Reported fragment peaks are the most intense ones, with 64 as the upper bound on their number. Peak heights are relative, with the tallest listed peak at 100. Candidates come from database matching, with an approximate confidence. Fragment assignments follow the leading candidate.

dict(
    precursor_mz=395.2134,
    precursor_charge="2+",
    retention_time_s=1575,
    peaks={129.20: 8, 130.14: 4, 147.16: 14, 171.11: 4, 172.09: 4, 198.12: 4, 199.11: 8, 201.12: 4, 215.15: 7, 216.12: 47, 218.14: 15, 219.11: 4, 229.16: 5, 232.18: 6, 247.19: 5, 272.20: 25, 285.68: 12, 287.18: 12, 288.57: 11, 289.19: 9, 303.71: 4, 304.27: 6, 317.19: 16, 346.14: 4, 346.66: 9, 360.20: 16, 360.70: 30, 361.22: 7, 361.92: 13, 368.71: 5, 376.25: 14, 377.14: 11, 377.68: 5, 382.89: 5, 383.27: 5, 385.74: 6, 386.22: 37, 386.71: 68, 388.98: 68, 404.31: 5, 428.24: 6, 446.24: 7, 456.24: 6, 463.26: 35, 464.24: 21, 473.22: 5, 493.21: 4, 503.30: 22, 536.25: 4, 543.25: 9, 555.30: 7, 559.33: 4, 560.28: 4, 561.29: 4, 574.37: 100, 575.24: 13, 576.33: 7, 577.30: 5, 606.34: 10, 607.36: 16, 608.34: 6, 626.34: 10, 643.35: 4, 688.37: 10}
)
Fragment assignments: {"147.16": "y1", "218.14": "y2", "317.19": "y3", "503.30": "y4", "574.37": "y5", "688.37": "y6", "216.12": "b2", "287.18": "b3", "473.22": "b4", "643.35": "b6", "129.20": "y1-H2O", "201.12": "y2-NH3", "198.12": "b2-H2O", "199.11": "b2-NH3", "456.24": "b4-NH3", "555.30": "b5-NH3", "626.34": "b6-NH3", "386.71": "prec-H2O++", "575.24": "y5 iso1"}
Peptide: TNAWVAK [high]
Formula: C36H56N10O10
Calculated monoisotopic mass: 788.4181 Da
Error: -7.4 ppm
Explained intensity: 43%
Backbone bonds with an ion: 6 of 6
Organism: Prymnesium parvum
Precursor neutral mass: 788.412 Da
Residues whose order the peaks leave open: none

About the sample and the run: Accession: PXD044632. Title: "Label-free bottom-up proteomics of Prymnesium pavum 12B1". Taxon: Prymnesium parvum. Conditions of this sample: strain: 12B1; material: lyophilized cell pellet; extract: tryptic peptides (urea/SDS lysate). Proteins were subjected to digestion with trypsin. The instrument in this experiment was Orbitrap Fusion; ions were fragmented by CID. The fragment scans are low resolution (about ±0.5 m/z).